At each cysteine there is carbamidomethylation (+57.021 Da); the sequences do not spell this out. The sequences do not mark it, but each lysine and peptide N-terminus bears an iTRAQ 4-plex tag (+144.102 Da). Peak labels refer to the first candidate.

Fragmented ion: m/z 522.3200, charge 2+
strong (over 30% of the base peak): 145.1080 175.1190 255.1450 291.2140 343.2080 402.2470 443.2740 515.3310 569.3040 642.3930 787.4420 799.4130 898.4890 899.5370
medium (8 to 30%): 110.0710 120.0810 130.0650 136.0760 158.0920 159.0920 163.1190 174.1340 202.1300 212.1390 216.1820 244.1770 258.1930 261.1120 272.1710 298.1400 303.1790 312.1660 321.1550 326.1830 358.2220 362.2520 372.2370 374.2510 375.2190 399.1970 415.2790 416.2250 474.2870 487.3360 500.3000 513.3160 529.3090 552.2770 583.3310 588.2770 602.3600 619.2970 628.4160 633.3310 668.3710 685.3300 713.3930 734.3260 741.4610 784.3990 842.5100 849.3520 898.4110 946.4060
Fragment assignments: 175.1190: y1 +R | 272.1710: y2 +P | 416.2250: y4 +SG | 529.3090: y5 +L | 642.3930: y6 +L | 741.4610: y7 +V | 842.5100: y8 +T | 202.1300: b1 +G | 303.1790: b2 +T | 402.2470: b3 +V | 515.3310: b4 +L | 628.4160: b5 +L | 158.0920: y1-NH3 | 255.1450: y2-NH3 | 312.1660: y3-NH3 | 399.1970: y4-NH3 | 174.1340: a1 | 374.2510: a3 | 487.3360: a4 | 513.3160: precursor-H2O 2+ | 145.1080: intact tag
Leading candidate: GTVLLSGPR - secure
Modifications: only the fixed ones
Molecular formula: C43[13C]3H82N13[15N]O13
Bonds covered: 7 of 8
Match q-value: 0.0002
Neutral mass: 1042.625 Da

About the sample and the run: The origin of the sample is Mus musculus. The sample: material: sperm; itraq mix: Cmtm4 knockout and wild type. Digestion of the proteins employed trypsin. Recorded on Q Exactive.